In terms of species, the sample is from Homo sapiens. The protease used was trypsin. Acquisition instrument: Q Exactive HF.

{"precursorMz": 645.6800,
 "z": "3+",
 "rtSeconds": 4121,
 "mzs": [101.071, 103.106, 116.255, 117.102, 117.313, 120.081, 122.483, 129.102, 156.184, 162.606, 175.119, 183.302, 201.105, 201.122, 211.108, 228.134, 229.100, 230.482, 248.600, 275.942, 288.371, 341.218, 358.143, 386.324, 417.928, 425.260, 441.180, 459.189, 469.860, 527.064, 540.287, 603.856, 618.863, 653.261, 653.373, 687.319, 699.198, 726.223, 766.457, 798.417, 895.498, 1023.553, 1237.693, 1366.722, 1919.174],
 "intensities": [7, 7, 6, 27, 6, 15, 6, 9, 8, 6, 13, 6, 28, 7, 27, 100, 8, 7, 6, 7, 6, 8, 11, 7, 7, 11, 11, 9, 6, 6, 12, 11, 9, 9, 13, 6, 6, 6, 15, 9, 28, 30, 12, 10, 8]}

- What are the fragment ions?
  * 175.119 = y1
* 425.260 = y3
* 540.287 = y4
* 653.373 = y5
* 766.457 = y6
* 895.498 = y7
* 1023.553 = y8
* 1237.693 = y10
* 1366.722 = y11
* 228.134 = b2
* 341.218 = b3
* 211.108 = b2-NH3
* 201.105 = int. PM-CO
* 229.100 = int. PM
* 358.143 = int. PME
* 459.189 = int. PMET
* 101.071 = immonium Q

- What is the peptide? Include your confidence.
  VQLPMETLQELLDLHR
Certainty: high